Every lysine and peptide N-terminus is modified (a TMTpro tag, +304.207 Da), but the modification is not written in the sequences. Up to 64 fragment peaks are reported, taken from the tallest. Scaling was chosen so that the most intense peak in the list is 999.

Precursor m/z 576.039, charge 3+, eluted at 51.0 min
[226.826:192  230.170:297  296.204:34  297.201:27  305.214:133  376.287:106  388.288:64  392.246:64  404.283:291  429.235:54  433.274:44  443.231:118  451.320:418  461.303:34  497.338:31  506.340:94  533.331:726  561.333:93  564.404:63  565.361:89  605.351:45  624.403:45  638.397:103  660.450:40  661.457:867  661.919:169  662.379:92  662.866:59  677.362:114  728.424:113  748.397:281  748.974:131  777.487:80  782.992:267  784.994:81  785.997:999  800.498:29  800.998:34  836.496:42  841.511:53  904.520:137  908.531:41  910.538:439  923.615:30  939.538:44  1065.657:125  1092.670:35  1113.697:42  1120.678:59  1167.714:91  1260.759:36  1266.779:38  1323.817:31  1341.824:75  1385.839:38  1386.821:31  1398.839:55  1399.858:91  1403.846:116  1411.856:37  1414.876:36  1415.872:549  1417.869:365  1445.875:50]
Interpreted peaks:
305.214,whole tag
376.287,a1
404.283,b1
451.320,y1
461.303,b2
533.331,b5^2
564.404,y2
624.403,y6-H2O^2
638.397,b7^2
661.457,y3
661.919,y7^2
662.379,GGKD internal
1065.657,b5
Hits:
1. VGGKDPIK (98%)
Calculated mass: 1725.0970 Da
Explained intensity: 34%
Precursor neutral mass: 1725.095 Da
Stretches of unproven order: G3-D5
Further peaks fit a co-eluting peptide: SPGMAHLYNK/3 at m/z 575.99, with y2 565.361, b4 677.362, y3 728.424, b5 748.397, y4 841.511

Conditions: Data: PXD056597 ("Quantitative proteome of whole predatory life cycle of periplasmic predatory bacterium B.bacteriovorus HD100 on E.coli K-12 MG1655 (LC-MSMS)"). This one is from Bdellovibrio bacteriovorus HD100. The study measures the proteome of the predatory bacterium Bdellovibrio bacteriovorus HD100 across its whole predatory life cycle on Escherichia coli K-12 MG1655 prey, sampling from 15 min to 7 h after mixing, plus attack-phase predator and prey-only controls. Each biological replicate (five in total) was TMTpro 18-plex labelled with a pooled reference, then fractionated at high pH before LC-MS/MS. The sample: strain: HD100 and K-12 MG1655; material: cell pellet; genotype: wild type; medium: Ca/HEPES buffer. Protease for the digest: trypsin. These spectra were measured on Orbitrap Fusion Lumos.